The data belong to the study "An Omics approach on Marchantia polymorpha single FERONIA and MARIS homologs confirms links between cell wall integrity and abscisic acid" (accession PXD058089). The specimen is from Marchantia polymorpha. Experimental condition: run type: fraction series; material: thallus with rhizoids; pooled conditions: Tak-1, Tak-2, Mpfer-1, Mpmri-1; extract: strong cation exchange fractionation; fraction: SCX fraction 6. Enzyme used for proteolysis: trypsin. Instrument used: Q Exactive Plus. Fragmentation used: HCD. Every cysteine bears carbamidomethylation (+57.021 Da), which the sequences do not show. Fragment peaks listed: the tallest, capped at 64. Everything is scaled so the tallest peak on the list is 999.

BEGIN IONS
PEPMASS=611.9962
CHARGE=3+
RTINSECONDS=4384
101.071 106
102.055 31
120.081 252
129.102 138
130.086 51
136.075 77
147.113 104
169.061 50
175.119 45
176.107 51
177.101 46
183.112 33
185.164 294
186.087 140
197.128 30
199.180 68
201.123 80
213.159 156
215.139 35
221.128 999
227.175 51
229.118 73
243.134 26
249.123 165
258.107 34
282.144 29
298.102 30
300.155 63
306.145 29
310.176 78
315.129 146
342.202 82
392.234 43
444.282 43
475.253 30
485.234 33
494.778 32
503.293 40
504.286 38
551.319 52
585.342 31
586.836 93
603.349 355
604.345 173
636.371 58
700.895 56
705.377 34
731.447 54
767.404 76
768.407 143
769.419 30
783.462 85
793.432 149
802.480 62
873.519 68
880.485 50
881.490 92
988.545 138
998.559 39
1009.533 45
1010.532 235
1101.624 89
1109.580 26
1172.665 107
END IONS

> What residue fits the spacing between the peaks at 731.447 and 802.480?
The peaks are 71.033 apart, matching alanine (A) with residue mass 71.037.

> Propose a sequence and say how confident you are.
TFGQEVALDAAKPPVYK (0.99)

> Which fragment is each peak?
* 101.071 = Imm-Q
* 102.055 = Imm-E
* 120.081 = Imm-F
* 129.102 = y1-H2O
* 130.086 = y1-NH3
* 136.075 = Imm-Y
* 147.113 = y1
* 186.087 = internal GQ
* 197.128 = internal PV
* 201.123 = internal EV-CO
* 221.128 = a2
* 229.118 = internal EV
* 249.123 = b2
* 258.107 = internal QE
* 282.144 = internal EVA-H2O
* 300.155 = internal EVA
* 306.145 = b3
* 310.176 = y2
* 315.129 = internal GQE
* 494.778 = y9++
* 551.319 = y10++
* 586.836 = y11++
* 603.349 = y5
* 636.371 = y12++
* 700.895 = y13++
* 731.447 = y6
* 793.432 = y15++
* 802.480 = y7
* 873.519 = y8
* 988.545 = y9
* 1101.624 = y10
* 1172.665 = y11

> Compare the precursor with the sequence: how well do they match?
The m/z calculates to 611.9964, so the error is -0.3 ppm.

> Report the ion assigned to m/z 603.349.
Peak m/z 603.349 -> y5: the last 5 residues (PPVYK), charge 1+.